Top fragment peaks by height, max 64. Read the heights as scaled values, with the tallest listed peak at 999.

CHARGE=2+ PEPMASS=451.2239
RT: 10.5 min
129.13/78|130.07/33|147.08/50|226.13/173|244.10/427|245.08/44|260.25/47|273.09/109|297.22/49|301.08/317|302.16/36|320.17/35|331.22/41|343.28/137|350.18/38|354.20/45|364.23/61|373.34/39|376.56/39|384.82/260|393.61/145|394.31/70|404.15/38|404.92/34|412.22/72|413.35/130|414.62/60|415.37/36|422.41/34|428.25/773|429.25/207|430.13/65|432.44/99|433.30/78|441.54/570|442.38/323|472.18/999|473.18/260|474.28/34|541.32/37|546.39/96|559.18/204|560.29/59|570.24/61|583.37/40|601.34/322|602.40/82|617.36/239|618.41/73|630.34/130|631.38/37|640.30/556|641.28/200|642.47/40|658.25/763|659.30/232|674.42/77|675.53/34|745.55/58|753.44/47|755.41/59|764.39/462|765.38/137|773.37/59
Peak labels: 472.18 (y4), 658.25 (b5), 640.30 (b5-H2O), 764.39 (y6), 244.10 (y2), 601.34 (y5), 301.08 (b2), 473.18 (y4 M+1), 659.30 (b5 M+1), 559.18 (b4), 641.28 (b5-H2O M+1), 226.13 (y2-H2O), 343.28 (y3), 765.38 (y6 M+1), 273.09 (a2), 602.40 (y5 M+1), 129.13 (y1-H2O), 412.22 (b3-H2O), 560.29 (b4 M+1), 755.41 (b6), 147.08 (y1), 583.37 (y5-H2O)
Assignment: HYEEVPK
Confidence: 0.99
Alternatives: none close
Matched intensity: 56%
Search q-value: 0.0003
Source protein: Elongation factor G (fusA, P80868)
Protein positions: 673-679
Taxon: Bacillus subtilis
Precursor neutral mass: 900.433 Da
Order taken from the database: none

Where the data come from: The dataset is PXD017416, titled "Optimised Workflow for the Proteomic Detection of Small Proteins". The sample is from Bacillus subtilis subsp. subtilis str. 168. Sample details: strain: 168 trp+; material: cells (intracellular proteins); extract: Arg-C digest; method: LTQ Orbitrap Elite, CID. Fragmentation used: CID. Fragment masses are of low resolution, good to about 0.5 m/z.